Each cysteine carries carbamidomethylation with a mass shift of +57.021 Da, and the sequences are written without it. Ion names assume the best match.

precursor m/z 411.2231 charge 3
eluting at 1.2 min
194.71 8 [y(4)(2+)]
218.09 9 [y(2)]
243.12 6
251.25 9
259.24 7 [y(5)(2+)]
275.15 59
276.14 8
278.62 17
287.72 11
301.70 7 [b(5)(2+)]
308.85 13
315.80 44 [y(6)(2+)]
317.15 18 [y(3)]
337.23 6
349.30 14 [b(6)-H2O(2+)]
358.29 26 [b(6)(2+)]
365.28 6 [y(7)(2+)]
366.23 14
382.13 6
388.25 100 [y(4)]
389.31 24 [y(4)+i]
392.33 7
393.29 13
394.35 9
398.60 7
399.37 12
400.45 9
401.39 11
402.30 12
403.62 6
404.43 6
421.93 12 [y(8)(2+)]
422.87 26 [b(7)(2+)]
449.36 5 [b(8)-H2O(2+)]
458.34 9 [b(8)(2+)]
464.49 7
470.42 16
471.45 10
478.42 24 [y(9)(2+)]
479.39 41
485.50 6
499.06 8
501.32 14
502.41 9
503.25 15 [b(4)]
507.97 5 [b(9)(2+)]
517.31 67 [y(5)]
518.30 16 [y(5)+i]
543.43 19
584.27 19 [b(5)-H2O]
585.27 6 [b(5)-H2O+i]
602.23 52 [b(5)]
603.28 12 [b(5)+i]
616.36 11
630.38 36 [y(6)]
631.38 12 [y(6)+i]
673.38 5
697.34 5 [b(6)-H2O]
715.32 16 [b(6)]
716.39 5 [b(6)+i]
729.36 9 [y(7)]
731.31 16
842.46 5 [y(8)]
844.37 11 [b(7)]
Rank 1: EM[+15.9949]LP[+15.9949]VLEAVAK
Posterior probability: 0.85
Runners-up: -
Modified residues: oxidation on M2 and oxidation on P4
Elemental formula: C54H94N12O18S
Matched intensity: 61%
Order not fixed by the main ion series: E1-M2, A10-K11

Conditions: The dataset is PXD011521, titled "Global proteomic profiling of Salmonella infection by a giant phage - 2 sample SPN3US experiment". The peptides come from proteins digested with trypsin. Which instrument? LTQ Orbitrap Velos. MS2 resolution: low (0.5 m/z tolerance).